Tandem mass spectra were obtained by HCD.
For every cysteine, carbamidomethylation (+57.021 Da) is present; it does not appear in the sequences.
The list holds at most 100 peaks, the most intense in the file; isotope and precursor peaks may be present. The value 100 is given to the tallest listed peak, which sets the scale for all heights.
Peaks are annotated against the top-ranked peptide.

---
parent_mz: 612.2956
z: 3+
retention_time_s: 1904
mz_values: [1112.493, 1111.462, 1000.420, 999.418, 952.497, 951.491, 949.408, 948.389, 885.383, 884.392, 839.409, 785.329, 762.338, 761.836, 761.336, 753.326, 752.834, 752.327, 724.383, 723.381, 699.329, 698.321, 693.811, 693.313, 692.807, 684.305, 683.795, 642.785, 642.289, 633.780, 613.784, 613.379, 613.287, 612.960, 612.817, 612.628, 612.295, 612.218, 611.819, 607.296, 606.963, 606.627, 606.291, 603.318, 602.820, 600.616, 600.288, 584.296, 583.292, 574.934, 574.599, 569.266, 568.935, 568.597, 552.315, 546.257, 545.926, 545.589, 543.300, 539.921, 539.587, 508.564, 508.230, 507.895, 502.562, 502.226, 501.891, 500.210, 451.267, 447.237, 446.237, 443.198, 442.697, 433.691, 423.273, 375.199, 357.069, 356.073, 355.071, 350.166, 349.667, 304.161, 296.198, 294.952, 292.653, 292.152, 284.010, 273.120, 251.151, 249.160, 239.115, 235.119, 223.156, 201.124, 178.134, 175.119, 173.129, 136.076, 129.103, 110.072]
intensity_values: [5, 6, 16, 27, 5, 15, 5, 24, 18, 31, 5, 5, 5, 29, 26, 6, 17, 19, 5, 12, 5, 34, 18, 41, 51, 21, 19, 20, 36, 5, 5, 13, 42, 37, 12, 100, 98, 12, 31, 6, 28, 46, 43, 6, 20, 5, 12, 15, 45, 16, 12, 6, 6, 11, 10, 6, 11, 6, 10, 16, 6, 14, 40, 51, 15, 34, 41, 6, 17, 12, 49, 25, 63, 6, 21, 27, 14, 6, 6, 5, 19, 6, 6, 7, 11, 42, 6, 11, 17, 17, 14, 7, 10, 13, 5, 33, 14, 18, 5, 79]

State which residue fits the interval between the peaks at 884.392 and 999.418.
The spacing of 115.026 matches aspartate (D), whose residue mass is 115.027.

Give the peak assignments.
110.072 imm H, 173.129 a2, 175.119 y1, 201.124 b2, 223.156 internal LH-CO, 239.115 internal HT, 251.151 internal LH, 273.120 internal TGN, 292.152 y5++, 292.653 y5++ isotope, 296.198 b3-H2O, 304.161 y2, 349.667 y6++, 350.166 y6++ isotope, 375.199 y3, 423.273 a4, 433.691 y8-H2O++, 442.697 y8++, 443.198 y8++ isotope, 446.237 y4, 447.237 y4 isotope, 451.267 b4, 500.210 y9++, 507.895 y14+++, 508.230 y14+++ isotope, 508.564 y14+++ 2nd isotope, 545.589 y15+++, 545.926 y15+++ isotope, 546.257 y15+++ 2nd isotope, 552.315 b5, 574.599 y16+++, 574.934 y16+++ isotope, 583.292 y5, 584.296 y5 isotope, 606.291 precursor-H2O+++, 606.627 precursor-H2O+++ isotope, 606.963 precursor-H2O+++ 2nd isotope, 607.296 precursor-H2O+++ 3rd isotope, 612.295 precursor+++, 612.628 precursor+++ isotope, 612.960 precursor+++ 2nd isotope, 642.289 y12++, 642.785 y12++ isotope, 683.795 y13-H2O++, 692.807 y13++, 693.313 y13++ isotope, 693.811 y13++ 2nd isotope, 698.321 y6, 699.329 y6 isotope, 723.381 b7, 724.383 b7 isotope, 752.327 y14-H2O++, 752.834 y14-H2O++ isotope, 761.336 y14++, 761.836 y14++ isotope, 762.338 y14++ 2nd isotope, 884.392 y8, 951.491 b9, 952.497 b9 isotope, 999.418 y9, 1000.420 y9 isotope, 1112.493 y10

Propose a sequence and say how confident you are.
LSLHTGNLDGEDHAAER
ID confidence: 99%